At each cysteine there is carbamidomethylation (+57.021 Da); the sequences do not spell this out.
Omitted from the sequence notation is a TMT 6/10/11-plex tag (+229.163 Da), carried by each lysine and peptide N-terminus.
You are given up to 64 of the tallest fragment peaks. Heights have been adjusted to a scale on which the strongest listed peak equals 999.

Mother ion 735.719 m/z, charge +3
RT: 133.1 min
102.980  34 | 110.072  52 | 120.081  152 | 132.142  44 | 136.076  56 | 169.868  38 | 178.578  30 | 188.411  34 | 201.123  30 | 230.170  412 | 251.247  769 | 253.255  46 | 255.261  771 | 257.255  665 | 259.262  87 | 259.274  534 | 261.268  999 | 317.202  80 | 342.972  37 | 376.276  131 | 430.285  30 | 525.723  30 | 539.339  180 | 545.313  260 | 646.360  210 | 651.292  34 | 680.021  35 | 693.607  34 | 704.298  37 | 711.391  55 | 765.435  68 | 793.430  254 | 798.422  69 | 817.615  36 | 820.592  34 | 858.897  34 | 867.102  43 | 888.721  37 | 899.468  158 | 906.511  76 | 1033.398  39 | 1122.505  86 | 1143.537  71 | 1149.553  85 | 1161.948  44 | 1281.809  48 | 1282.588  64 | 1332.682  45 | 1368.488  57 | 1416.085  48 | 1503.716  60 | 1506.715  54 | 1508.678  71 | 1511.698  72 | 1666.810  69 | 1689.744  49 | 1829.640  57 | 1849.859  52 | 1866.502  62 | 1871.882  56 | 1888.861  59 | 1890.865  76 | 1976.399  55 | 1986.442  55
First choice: SLDTFIREDTSGDYK
Assignment confidence: 0.99
Could also be: none close
Modifications: only the fixed ones; Theoretical neutral mass: 2204.1367 Da; Matched intensity: 29%; Bonds covered: 12 of 14; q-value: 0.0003; Protein: Annexin (MGAL_10B077544, A0A8B6CAA6); Organism: Mytilus galloprovincialis; Precursor neutral mass: 2204.135 Da
Peak identities:
- immonium F, 120.08
- immonium Y, 136.08
- intact tag, 230.17
- b1, 317.20
- y1, 376.28
- b2, 430.29
- y2, 539.34
- b3, 545.31
- b4, 646.36
- y4, 711.39
- a5, 765.44
- b5, 793.43
- y5, 798.42
- y6, 899.47
- b6, 906.51
- y8, 1143.54
- b13, 1666.81

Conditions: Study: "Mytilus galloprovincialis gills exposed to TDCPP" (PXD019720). The sample derives from Mytilus galloprovincialis. The sample: run type: fraction series; material: gills; mixed conditions: control, solvent control (acetone) and TDCPP 10 µg/L at 7 and 28 days; extract: high pH reversed-phase peptide fraction; fraction: fraction 4. The protease here was trypsin. The peptides were measured on LTQ Orbitrap Elite.